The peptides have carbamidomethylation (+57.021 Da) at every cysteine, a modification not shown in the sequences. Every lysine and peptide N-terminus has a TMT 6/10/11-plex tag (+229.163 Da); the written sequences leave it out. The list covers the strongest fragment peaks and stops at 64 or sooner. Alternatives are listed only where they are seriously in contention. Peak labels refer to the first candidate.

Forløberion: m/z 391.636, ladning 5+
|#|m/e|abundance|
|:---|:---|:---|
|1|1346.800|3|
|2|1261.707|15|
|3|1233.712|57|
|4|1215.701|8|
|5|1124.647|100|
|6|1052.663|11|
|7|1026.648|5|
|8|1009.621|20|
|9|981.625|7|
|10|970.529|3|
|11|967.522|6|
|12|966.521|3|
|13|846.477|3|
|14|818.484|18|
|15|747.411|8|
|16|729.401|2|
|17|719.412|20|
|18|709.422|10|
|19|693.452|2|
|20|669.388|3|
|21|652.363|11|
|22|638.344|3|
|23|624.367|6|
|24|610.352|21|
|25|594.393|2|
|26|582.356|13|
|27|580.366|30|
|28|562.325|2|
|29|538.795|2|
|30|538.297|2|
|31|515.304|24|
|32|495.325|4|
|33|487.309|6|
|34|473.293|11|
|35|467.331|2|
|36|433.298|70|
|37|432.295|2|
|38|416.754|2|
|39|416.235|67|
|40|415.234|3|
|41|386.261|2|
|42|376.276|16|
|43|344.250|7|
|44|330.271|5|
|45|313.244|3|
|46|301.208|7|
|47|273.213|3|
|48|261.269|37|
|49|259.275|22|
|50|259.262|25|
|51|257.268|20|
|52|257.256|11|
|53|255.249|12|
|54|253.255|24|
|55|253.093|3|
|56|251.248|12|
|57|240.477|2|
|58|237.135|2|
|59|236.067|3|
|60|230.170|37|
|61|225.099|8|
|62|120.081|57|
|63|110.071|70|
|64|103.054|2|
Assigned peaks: b6 (1124.647); imm. H (110.071); y2 (433.298); b2 (416.235); imm. F (120.081); a7 (1233.712); intact tag (230.170); y3 (580.366); b3 (515.304); int. HKD (610.352); b5 (1009.621); y1 (376.276); b7 (1261.707); int. KD (473.293); b4 (652.363); int. DVHK (709.422); int. HKDH (747.411); int. DH-CO (225.099); a5 (981.625); b1 (301.208); a4 (624.367); a3 (487.309); int. HK (495.325); int. DH (253.093); a1 (273.213); int. VH (237.135); int. VHK (594.393); int. HK-CO (467.331); y4 (693.452)
First choice: ADVHKDHIFGK (99%)
Modified residues: only the fixed ones
Chemical formula: C81[13C]12H147N20[15N]3O22
Calculated mass: 1953.1405 Da
Backbone bonds with an ion: 10 of 10
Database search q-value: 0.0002
From protein: Large ribosomal subunit protein uL18 (MGAL_10B016514, A0A8B6GGN9)
Residues: 190-200
Protein's organism: Mytilus galloprovincialis
Order not shown by the fragments: none

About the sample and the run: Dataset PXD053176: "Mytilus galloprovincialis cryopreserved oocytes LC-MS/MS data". The material is from Mytilus galloprovincialis. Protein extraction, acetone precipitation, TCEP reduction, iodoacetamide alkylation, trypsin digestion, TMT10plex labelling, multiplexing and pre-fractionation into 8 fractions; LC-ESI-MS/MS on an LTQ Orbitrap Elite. Sample details: material: oocytes; multiplexed conditions: seawater control, DMSO 1.5 M, ethylene glycol 1.5 M, each cryoprotectant with flash freezing or monitored slow freezing; fraction: 6. The peptides come from proteins digested with trypsin. Acquisition was done on LTQ Orbitrap Elite.